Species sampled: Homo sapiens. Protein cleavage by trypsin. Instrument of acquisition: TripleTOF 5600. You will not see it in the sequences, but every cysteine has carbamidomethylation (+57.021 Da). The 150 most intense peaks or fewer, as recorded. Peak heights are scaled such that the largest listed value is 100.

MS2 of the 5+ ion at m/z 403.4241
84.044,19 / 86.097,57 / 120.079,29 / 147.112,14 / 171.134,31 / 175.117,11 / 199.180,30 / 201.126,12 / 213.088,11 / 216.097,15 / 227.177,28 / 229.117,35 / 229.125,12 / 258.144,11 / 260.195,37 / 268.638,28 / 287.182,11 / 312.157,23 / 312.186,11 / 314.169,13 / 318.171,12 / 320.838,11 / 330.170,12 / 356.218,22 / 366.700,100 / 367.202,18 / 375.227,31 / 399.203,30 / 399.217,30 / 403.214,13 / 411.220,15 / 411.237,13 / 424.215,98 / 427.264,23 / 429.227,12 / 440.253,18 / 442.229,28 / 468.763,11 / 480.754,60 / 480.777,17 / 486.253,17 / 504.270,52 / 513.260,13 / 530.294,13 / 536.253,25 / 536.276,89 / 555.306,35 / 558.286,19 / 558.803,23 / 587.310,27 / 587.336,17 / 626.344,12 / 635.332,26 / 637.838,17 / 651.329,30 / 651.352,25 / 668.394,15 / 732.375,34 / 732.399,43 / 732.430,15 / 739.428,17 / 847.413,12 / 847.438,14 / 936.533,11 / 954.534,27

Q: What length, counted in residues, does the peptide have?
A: 19 residues in total.

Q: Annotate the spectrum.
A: y1 +R (175.117) | y3 +SH (399.203) | y4 +H (536.276) | y4++ (268.638) | y5 +V (635.332) | y5++ (318.171) | y6 +P (732.399) | y6++ (366.700) | y7 +D (847.413) | y7++ (424.215) | y8++ +I (480.754) | y8+++ (320.838) | y9++ +V (530.294) | y10++ +G (558.803) | y11++ +G (587.310) | y12++ +T (637.838) | b2 +LL (227.177) | b3 +E (356.218) | b5 +AQ (555.306) | b6 +I (668.394) | b7 +A (739.428) | b10 +TGG (954.534) | b10-H2O (936.533) | a2 (199.180) | internal DP (213.088) | internal TGG (216.097) | internal ID (229.117) | internal DPV (312.157) | internal LEA (314.169) | internal LEAQ (442.229) | immonium E-H2O (84.044) | immonium L/I (86.097) | y6++ iso1 (367.202)

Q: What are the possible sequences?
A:
  LLEAQIATGGVIDPVHSHR (confident, 99%)

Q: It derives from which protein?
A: Plectin (PLEC, Q15149), residues 2942 to 2960; it is shared, with other genes numbering 1.

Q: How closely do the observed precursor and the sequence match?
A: The calculated value is m/z 403.4233, and the resulting error is +1.9 ppm.

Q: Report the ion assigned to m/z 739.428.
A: Assignment for m/z 739.428: b7, i.e. the first 7 residues (LLEAQIA), charge 1+.